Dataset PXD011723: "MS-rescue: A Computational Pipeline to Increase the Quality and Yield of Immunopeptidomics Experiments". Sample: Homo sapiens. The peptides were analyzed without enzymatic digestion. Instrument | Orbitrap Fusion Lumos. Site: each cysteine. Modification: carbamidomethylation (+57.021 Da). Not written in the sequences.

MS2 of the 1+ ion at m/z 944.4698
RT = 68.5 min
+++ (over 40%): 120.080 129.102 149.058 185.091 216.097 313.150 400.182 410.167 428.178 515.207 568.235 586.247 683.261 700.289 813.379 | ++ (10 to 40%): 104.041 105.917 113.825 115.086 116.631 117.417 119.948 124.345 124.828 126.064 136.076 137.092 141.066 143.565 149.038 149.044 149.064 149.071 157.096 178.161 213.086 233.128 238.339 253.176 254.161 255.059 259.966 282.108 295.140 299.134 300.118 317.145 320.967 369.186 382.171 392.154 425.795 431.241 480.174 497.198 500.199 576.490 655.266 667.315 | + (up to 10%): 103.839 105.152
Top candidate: DPSQSANLL
Reliability: 0.99
Lower-ranked matches: none
Theoretical neutral mass: 943.4611 Da
Bond coverage: 7 of 8
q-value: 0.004
Organism: Staphylococcus aureus
Observed mass: 943.463 Da
What each peak is:
213.086,b2
300.118,b3
428.178,b4
515.207,b5
586.247,b6
700.289,b7
813.379,b8
410.167,b4-H2O
497.198,b5-H2O
568.235,b6-H2O
683.261,b7-NH3
185.091,a2
400.182,a4
295.140,int. PSQ-H2O
313.150,int. PSQ